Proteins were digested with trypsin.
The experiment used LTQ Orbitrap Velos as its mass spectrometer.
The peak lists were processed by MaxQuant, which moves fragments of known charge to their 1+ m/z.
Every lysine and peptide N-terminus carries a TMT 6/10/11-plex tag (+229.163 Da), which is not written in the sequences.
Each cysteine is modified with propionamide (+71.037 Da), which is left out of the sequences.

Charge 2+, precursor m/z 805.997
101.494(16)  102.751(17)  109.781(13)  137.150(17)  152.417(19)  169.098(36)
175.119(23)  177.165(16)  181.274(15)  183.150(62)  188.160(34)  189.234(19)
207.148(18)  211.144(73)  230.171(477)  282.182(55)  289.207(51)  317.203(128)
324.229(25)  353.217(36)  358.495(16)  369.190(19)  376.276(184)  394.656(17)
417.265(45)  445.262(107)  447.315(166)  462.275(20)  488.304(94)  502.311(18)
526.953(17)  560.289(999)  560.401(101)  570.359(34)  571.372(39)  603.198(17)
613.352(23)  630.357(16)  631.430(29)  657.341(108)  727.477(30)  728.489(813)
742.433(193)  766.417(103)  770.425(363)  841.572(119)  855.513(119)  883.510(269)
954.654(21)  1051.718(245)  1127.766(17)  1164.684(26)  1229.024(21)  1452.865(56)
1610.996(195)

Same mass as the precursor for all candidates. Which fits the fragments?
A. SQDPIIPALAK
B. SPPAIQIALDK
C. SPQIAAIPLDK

Option: A; peptide: SQDPIIPALAK.

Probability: 0.99
Assigned peaks: y1 = 376.276; y2 = 447.315; y3 = 560.401; y4 = 631.430; y5 = 728.489; y6 = 841.572; y7 = 954.654; y8 = 1051.718; b1 = 317.203; b2 = 445.262; b3 = 560.289; b4 = 657.341; b5 = 770.425; b6 = 883.510; b9 = 1164.684; a1 = 289.207; a2 = 417.265; a5 = 742.433; a6 = 855.513; prec = 1610.996; internal PA = 169.098; internal PI-CO = 183.150; internal PI = 211.144; internal IPA = 282.182; internal PII = 324.229; internal PALA = 353.217; intact tag = 230.171